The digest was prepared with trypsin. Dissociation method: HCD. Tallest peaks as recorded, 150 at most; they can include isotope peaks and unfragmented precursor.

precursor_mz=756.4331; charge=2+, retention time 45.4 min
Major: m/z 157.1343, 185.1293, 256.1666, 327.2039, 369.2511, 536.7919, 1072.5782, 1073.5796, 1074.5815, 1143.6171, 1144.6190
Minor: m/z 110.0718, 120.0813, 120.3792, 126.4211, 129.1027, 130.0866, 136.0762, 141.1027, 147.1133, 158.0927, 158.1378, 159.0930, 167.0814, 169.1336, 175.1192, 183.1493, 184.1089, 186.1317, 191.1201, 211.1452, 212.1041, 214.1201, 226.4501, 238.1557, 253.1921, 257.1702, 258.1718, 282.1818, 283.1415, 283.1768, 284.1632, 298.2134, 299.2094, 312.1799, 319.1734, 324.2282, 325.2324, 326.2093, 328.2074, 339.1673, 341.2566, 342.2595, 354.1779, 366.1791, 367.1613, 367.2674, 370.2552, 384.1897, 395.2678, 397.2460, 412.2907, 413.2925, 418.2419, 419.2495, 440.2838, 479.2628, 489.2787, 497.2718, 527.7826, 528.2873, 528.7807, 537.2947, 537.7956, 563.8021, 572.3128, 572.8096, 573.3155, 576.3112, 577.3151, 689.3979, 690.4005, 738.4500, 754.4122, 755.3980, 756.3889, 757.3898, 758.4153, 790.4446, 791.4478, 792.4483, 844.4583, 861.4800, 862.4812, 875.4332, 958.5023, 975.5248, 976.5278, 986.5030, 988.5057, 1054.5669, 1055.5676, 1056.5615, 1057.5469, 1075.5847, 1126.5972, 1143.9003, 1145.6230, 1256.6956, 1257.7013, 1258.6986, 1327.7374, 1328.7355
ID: AIALAPNATISAVGSR
Match confidence: 0.99
Competing matches: none close
Modifications: none | Theoretical neutral mass: 1510.8467 Da | Mass error: +3.2 ppm | Explained intensity: 84% | Cleavages seen: 13 of 15 | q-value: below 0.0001 | Precursor neutral mass: 1510.852 Da
Peak assignments: 175.1192 (y1) | 319.1734 (y3) | 418.2419 (y4) | 489.2787 (y5) | 576.3112 (y6) | 689.3979 (y7) | 790.4446 (y8) | 861.4800 (y9) | 975.5248 (y10) | 1072.5782 (y11) | 536.7919 (y11++) | 1143.6171 (y12) | 572.3128 (y12++) | 1256.6956 (y13) | 1327.7374 (y14) | 185.1293 (b2) | 256.1666 (b3) | 369.2511 (b4) | 440.2838 (b5) | 158.0927 (y1-NH3) | 844.4583 (y9-NH3) | 958.5023 (y10-NH3) | 479.2628 (y10-H2O++) | 1054.5669 (y11-H2O) | 527.7826 (y11-H2O++) | 1126.5972 (y12-NH3) | 563.8021 (y12-NH3++) | 238.1557 (b3-H2O) | 157.1343 (a2) | 341.2566 (a4) | 412.2907 (a5) | 184.1089 (internal PN-CO) | 212.1041 (internal PN) | 282.1818 (internal LAP) | 283.1415 (internal APN) | 298.2134 (internal IAL) | 354.1779 (internal APNA) | 384.1897 (internal PNAT) | 497.2718 (internal PNATI) | 158.1378 (a2 isotope) | 186.1317 (b2 isotope) | 257.1702 (b3 isotope) | 258.1718 (b3 2nd isotope) | 342.2595 (a4 isotope) | 370.2552 (b4 isotope) | 413.2925 (a5 isotope) | 419.2495 (y4 isotope) | 537.2947 (y11++ isotope) | 537.7956 (y11++ 2nd isotope) | 572.8096 (y12++ isotope) | 573.3155 (y12++ 2nd isotope) | 577.3151 (y6 isotope) | 690.4005 (y7 isotope) | 791.4478 (y8 isotope) | 792.4483 (y8 2nd isotope) | 862.4812 (y9 isotope) | 976.5278 (y10 isotope) | 1073.5796 (y11 isotope) | 1074.5815 (y11 2nd isotope) | 1075.5847 (y11 3rd isotope) | 1144.6190 (y12 isotope) | 1145.6230 (y12 2nd isotope) | 1257.7013 (y13 isotope) | 1258.6986 (y13 2nd isotope) | 1328.7355 (y14 isotope)